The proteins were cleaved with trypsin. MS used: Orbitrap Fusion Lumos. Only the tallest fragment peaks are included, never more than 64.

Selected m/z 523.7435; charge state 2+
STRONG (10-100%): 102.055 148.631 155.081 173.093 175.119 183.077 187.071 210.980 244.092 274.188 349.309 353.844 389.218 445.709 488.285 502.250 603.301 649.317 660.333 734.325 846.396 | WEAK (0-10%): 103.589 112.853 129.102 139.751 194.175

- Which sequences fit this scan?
  EAGEGDVDVR (0.99)

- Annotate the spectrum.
  102.06 -> a1 | 173.09 -> a2 | 175.12 -> y1 | 183.08 -> b2-H2O | 187.07 -> int. GE | 244.09 -> int. GEG | 274.19 -> y2 | 389.22 -> y3 | 488.29 -> y4 | 603.30 -> y5 | 660.33 -> y6 | 846.40 -> y8

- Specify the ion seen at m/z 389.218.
  The ion at m/z 389.218 is y3, corresponding to the last 3 residues (DVR), charge 1+.

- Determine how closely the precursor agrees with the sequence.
  Theory gives m/z 523.7411; the error is then +4.6 ppm.